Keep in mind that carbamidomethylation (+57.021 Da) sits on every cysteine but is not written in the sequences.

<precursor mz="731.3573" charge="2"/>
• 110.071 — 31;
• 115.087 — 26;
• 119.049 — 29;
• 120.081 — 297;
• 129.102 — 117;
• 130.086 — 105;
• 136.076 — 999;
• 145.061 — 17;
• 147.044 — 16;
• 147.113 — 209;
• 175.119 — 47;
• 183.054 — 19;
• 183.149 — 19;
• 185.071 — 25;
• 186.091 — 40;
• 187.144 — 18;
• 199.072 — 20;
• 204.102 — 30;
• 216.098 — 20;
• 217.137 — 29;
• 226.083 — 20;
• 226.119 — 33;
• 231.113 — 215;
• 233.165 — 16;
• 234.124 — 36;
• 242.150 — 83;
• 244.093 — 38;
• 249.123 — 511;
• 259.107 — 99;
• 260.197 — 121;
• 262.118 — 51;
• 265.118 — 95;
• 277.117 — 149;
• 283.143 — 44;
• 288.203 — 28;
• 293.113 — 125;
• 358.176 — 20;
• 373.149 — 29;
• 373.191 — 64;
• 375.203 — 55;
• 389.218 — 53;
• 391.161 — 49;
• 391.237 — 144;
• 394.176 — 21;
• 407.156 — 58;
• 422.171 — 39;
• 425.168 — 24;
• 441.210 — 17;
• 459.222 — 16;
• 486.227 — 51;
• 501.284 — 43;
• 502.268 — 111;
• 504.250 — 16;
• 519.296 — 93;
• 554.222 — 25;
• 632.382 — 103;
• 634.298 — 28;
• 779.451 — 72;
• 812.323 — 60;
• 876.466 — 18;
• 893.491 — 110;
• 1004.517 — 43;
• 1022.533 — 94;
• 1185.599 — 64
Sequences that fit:
  EFYENFLQMLK, 0.99
Theoretical neutral mass: 1460.7010 Da
Error: -0.6 ppm
Bond coverage: 9 of 10
Measured neutral mass: 1460.700 Da
Order not fixed by the main ion series: E1-F2
Fragment assignments: 120.081 is imm. F, 129.102 is y1-H2O, 130.086 is y1-NH3, 136.076 is imm. Y, 147.113 is y1, 216.098 is internal EN-CO, 226.083 is internal EN-H2O, 234.124 is internal NF-CO, 242.150 is internal LQ, 244.093 is internal EN, 249.123 is a2, 259.107 is b2-H2O, 260.197 is y2, 262.118 is internal NF, 265.118 is internal YE-CO, 277.117 is b2, 293.113 is internal YE, 373.149 is internal ENF-H2O, 373.191 is internal LQM, 375.203 is internal NFL, 389.218 is internal FLQ, 391.161 is internal ENF, 391.237 is y3, 407.156 is internal YEN, 422.171 is b3-H2O, 501.284 is y4-H2O, 502.268 is y4-NH3, 519.296 is y4, 554.222 is internal FYEN, 632.382 is y5, 779.451 is y6, 812.323 is b6-H2O, 876.466 is y7-NH3, 893.491 is y7, 1004.517 is y8-H2O, 1022.533 is y8, 1185.599 is y9

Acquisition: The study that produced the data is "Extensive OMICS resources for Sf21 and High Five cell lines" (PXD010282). Organisms in this study: Spodoptera frugiperda and Trichoplusia ni. Sample details: strain: Sf21; material: cells; extract: tryptic peptides, high pH reversed-phase prefractionated; method: MaxQuant Andromeda peak list, HCD FTMS. Enzyme: trypsin. Fragment m/z values are singly charged equivalents where a charge could be assigned, and as recorded otherwise.